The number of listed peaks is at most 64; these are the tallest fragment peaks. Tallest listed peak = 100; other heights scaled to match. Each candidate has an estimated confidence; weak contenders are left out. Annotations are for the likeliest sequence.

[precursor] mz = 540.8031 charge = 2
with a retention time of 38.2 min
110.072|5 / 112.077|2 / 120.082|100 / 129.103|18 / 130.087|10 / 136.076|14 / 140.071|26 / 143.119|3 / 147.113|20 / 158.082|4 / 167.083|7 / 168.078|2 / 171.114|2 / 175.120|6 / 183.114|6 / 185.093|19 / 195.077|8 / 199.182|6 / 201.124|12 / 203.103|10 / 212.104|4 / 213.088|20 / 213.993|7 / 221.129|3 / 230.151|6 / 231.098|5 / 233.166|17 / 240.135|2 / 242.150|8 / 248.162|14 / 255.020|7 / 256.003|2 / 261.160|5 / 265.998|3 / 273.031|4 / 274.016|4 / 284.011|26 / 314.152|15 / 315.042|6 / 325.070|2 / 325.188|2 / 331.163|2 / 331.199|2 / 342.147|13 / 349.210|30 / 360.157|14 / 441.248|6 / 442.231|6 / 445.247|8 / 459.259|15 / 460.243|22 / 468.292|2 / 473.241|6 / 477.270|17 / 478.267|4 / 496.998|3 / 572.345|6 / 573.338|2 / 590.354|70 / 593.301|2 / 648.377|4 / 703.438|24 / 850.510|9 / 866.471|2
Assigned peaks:
* 147.113 = y1 +K
* 248.162 = y2 +T
* 349.210 = y3 +T
* 477.270 = y4 +Q
* 590.354 = y5 +L
* 703.438 = y6 +L
* 850.510 = y7 +F
* 231.098 = b2 +Q(+0.98)T
* 129.103 = y1-H2O
* 130.087 = y1-NH3
* 230.151 = y2-H2O
* 331.199 = y3-H2O
* 459.259 = y4-H2O
* 460.243 = y4-NH3
* 572.345 = y5-H2O
* 213.088 = b2-H2O
* 360.157 = b3-H2O
* 473.241 = b4-H2O
* 203.103 = a2
* 233.166 = int(FL-CO)
* 242.150 = int(LQ)
* 261.160 = int(FL)
* 331.163 = int(QTT)
* 120.082 = immonium F
Sequence: Q(+0.98)TFLLQTTK
Match probability: 0.99
Monoisotopic mass: 1079.5863 Da | Precursor error: +5.0 ppm | Share of listed intensity explained: 63% | Bond coverage: 7 of 8 | Protein match: Metastasis-associated protein MTA2 (MTA2, O94776) | Position in protein: 452-460 | Protein's organism: Homo sapiens | Stretches of unproven order: Q1-T2

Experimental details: Organism(s): Homo sapiens. The protease used was trypsin. The fragments were produced by HCD.